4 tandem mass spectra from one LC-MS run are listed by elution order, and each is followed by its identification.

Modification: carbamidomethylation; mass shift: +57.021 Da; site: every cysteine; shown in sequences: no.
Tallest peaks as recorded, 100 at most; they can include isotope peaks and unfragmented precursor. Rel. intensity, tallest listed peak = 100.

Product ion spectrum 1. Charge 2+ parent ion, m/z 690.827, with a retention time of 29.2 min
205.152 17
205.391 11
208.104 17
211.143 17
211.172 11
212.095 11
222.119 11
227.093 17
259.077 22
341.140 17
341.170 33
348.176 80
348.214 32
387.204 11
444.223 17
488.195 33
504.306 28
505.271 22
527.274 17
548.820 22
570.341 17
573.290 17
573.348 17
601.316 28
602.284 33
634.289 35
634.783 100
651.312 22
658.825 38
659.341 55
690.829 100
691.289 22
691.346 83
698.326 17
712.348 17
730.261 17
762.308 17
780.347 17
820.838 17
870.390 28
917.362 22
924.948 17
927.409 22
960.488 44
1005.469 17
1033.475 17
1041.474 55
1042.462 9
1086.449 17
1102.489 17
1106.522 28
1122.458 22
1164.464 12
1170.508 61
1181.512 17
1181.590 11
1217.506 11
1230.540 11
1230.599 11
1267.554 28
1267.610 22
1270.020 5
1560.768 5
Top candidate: LPENFEM[Oxidation]GVSNK (99%)
Annotated peaks: 348.176 -> y3 | 651.312 -> y6 | 780.347 -> y7 | 927.409 -> y8 | 1041.474 -> y9 | 1170.508 -> y10 | 1267.554 -> y11 | 634.289 -> y11^2 | 211.143 -> b2 | 601.316 -> b5 | 1033.475 -> b9 | 1106.522 -> y10-CH4SO | 602.284 -> y11-CH4SO^2 | 712.348 -> b6-H2O | 870.390 -> b8-CH4SO | 917.362 -> b8-NH3 | 1102.489 -> b10-H2O | 1217.506 -> b11-NH3 | 1005.469 -> a9 | 658.825 -> precursor-CH4SO^2 | 690.829 -> precursor^2 | 341.140 -> int PEN | 1042.462 -> y9 isotope

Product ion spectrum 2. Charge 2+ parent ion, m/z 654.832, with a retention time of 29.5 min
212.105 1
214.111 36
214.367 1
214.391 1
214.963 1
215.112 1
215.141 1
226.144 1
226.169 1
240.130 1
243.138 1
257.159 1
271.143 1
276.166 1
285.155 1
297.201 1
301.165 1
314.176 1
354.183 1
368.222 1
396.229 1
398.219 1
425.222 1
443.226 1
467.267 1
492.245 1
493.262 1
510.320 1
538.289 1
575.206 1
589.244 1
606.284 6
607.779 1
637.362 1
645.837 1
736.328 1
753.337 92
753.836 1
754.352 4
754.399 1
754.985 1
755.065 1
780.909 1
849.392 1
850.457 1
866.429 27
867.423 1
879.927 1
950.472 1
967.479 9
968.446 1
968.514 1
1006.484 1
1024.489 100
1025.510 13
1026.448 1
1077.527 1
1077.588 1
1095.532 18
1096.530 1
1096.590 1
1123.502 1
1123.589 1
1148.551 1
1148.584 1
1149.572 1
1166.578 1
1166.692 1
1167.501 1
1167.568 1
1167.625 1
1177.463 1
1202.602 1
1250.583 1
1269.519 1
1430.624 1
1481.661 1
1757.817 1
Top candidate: AAAAGTIFNSETR (99%)
Annotated peaks: 276.166 -> y2 | 492.245 -> y4 | 606.284 -> y5 | 753.337 -> y6 | 866.429 -> y7 | 967.479 -> y8 | 1024.489 -> y9 | 1095.532 -> y10 | 1166.578 -> y11 | 214.111 -> b3 | 285.155 -> b4 | 443.226 -> b6 | 589.244 -> y5-NH3 | 736.328 -> y6-NH3 | 849.392 -> y7-NH3 | 950.472 -> y8-NH3 | 1006.484 -> y9-H2O | 1077.527 -> y10-H2O | 1148.551 -> y11-H2O | 1149.572 -> y11-NH3 | 425.222 -> b6-H2O | 538.289 -> b7-H2O | 257.159 -> a4 | 645.837 -> precursor-H2O^2 | 215.141 -> int TI | 271.143 -> int AAAG | 754.352 -> y6 isotope | 867.423 -> y7 isotope | 1025.510 -> y9 isotope | 1096.530 -> y10 isotope | 1167.568 -> y11 isotope

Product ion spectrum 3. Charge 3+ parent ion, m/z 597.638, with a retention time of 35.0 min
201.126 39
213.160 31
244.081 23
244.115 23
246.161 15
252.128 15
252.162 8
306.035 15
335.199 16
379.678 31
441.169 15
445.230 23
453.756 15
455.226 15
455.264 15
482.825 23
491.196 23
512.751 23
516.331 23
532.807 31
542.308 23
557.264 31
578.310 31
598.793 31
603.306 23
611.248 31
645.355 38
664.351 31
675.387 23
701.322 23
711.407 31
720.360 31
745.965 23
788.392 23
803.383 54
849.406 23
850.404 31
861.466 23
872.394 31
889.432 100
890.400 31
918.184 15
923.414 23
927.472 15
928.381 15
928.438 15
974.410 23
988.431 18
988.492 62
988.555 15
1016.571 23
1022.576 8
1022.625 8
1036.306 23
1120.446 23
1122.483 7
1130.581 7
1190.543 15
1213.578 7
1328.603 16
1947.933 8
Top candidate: VSIYDPQVTEDQIQR (90%)
Annotated peaks: 788.392 -> y6 | 889.432 -> y7 | 445.230 -> y7^2 | 988.492 -> y8 | 1213.578 -> y10 | 1328.603 -> y11 | 803.383 -> b7 | 872.394 -> y7-NH3

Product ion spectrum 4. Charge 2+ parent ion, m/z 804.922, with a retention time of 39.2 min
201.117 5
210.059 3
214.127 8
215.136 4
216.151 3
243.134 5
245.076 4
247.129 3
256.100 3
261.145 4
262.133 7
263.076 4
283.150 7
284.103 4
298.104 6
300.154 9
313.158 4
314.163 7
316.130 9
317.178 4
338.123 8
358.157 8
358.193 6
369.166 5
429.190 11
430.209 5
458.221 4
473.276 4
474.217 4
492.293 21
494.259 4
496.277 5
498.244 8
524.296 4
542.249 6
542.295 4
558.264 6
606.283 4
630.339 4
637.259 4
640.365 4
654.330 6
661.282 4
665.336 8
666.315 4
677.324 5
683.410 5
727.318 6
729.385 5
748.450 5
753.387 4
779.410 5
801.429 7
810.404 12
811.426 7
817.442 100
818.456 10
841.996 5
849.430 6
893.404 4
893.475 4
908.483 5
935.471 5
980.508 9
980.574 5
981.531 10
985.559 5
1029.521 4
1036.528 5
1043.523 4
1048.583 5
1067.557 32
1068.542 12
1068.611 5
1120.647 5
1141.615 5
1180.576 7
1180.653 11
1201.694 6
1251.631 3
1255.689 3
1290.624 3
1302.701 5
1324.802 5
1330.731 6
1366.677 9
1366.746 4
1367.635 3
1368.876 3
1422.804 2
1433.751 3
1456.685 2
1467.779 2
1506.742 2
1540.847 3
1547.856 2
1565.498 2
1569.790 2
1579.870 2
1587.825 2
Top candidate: IEDALSYPLDFGIR (99%)
Annotated peaks: 492.293 -> y4 | 817.442 -> y7 | 980.508 -> y8 | 1067.557 -> y9 | 1180.653 -> y10 | 1251.631 -> y11 | 1366.677 -> y12 | 243.134 -> b2 | 358.157 -> b3 | 429.190 -> b4 | 542.295 -> b5 | 215.136 -> a2 | 300.154 -> int DAL | 818.456 -> y7 isotope

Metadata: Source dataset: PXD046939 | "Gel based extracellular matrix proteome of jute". Material from Corchorus olitorius was analysed. Seedling ECM isolated by grinding, washing, CaCl2 extraction, filtration, concentration and dialysis; 1-D SDS-PAGE, Coomassie staining, in-gel trypsin digestion of bands; Eksigent nanoLC C18 on TripleTOF 6600, positive IDA mode. Experimental condition: strain: O-4; material: seedling. Protease: trypsin. MS/MS acquired on TripleTOF 6600.